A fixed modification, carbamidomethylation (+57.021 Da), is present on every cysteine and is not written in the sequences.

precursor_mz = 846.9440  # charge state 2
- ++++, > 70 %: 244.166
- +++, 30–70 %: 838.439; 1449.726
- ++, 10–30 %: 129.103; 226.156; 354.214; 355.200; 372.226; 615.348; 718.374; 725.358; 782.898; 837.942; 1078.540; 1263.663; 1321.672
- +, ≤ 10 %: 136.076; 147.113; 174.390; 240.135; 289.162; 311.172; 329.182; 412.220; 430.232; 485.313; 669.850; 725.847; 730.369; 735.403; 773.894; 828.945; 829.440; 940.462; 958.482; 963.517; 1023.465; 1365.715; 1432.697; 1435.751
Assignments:
147.113	y1
244.166	y2
372.226	y3
485.313	y4
735.403	y6
963.517	y8
1078.540	y9
1263.663	y11
1435.751	y13
718.374	y13^2+
782.898	y14^2+
329.182	b3
430.232	b4
615.348	b6
730.369	b7
829.440	b8
958.482	b9
1321.672	b12
1449.726	b13
725.358	b13^2+
773.894	b14^2+
129.103	y1-18
226.156	y2-18
354.214	y3-18
355.200	y3-17
240.135	b2-18
311.172	b3-18
412.220	b4-18
940.462	b9-18
1432.697	b13-17
837.942	precursor-18^2+
838.439	precursor-17^2+
136.076	imm Y
Candidates:
- KEATGKDVESYLQPK	99%
Calculated mass: 1691.8730 Da | Precursor error: +0.3 ppm | Intensity explained: 94% | Backbone bonds with an ion: 12 of 14 | From protein: PIN2/TERF1-interacting telomerase inhibitor 1 (PINX1, Q96BK5) | Neutral mass: 1691.873 Da | Residues the ladder does not order: G5-K6, S10-Y11

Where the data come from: The sample is from Homo sapiens. The peptide ions were fragmented by HCD.